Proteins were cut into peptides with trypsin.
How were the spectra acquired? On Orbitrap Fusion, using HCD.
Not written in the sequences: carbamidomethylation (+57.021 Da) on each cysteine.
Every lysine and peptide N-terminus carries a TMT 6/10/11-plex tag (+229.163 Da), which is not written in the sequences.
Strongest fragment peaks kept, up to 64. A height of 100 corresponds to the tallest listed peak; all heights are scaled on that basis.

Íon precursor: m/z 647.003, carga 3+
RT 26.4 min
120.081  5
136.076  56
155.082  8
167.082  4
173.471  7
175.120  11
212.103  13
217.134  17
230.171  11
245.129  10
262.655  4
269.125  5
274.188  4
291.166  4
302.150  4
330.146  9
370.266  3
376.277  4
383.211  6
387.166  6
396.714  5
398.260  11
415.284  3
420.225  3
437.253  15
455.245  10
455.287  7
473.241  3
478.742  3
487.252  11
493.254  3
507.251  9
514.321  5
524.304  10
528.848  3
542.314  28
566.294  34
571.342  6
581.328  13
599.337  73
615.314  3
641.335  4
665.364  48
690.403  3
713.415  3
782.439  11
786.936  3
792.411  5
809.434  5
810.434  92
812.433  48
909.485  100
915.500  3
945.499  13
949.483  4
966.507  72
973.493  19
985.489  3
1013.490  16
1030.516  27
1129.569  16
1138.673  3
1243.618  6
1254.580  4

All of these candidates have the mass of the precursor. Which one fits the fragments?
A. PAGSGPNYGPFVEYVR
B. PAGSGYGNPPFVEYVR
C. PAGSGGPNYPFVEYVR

A, sequence PAGSGPNYGPFVEYVR.

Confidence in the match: 99%
Fragment assignments: 120.08 = imm(F), 136.08 = imm(Y), 155.08 = internal GP, 175.12 = y(1), 212.10 = internal PN, 217.13 = internal PF-CO, 230.17 = tag ion, 245.13 = internal PF, 269.13 = internal GPN, 274.19 = y(2), 302.15 = internal GPF, 370.27 = a(2), 398.26 = b(2), 420.23 = y(3)-NH3, 437.25 = y(3), 455.25 = y(7)++, 455.29 = b(3), 473.24 = internal PFVE, 514.32 = a(4), 524.30 = b(4)-H2O, 542.31 = b(4), 566.29 = y(4), 571.34 = a(5), 581.33 = b(5)-H2O, 599.34 = b(5), 665.36 = y(5), 782.44 = a(7), 810.43 = b(7), 812.43 = y(6), 909.49 = y(7), 945.50 = a(8), 949.48 = y(8)-NH3, 966.51 = y(8), 973.49 = b(8), 1013.49 = b(9)-NH3, 1030.52 = b(9), 1129.57 = y(9), 1243.62 = y(10)